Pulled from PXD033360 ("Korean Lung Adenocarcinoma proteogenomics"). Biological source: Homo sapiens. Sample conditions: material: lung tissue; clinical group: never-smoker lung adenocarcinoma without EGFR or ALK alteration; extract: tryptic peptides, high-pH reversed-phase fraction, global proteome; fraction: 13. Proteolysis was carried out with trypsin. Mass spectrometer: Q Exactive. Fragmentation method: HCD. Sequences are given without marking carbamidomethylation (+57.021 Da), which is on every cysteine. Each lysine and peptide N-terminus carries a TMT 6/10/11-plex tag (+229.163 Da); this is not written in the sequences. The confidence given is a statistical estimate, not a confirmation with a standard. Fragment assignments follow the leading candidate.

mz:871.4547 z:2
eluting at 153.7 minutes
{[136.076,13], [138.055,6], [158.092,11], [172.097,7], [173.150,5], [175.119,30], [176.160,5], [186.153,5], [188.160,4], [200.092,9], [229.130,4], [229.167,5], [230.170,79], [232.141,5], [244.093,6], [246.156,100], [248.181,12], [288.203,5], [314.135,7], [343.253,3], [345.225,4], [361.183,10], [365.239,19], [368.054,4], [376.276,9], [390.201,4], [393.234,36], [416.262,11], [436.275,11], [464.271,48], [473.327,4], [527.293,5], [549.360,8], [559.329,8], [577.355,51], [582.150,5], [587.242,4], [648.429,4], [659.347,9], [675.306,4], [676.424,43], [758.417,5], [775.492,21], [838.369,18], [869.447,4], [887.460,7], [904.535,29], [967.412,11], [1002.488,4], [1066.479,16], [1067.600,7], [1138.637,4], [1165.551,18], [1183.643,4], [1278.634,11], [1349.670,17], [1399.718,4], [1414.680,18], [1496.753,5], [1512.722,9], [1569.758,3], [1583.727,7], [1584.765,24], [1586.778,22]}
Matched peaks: y(1) +R = 175.119, y(2) +A = 246.156, y(3) +D = 361.183, y(6) +ANE = 675.306, y(7) +Y = 838.369, y(8) +E = 967.412, y(9) +V = 1066.479, y(10) +V = 1165.551, y(11) +L = 1278.634, y(12) +A = 1349.670, b(1) +Y = 393.234, b(2) +A = 464.271, b(3) +L = 577.355, b(4) +V = 676.424, b(5) +V = 775.492, b(6) +E = 904.535, b(7) +Y = 1067.600, b(8) +A = 1138.637, b(11) +NED = 1496.753, y(1)-NH3 = 158.092, y(2)-NH3 = 229.130, y(5)-NH3 = 587.242, a(1) = 365.239, a(2) = 436.275, a(3) = 549.360, a(4) = 648.429, internal-NE = 244.093, immonium Y = 136.076, tag ion = 230.170
Peptide: YALVVEYANEDAR 99%
Mods: only the fixed ones
Calculated monoisotopic mass: 1740.8886 Da
Protein match: Laminin subunit alpha-5 (LAMA5, O15230)
Organism: Homo sapiens
Neutral mass: 1740.895 Da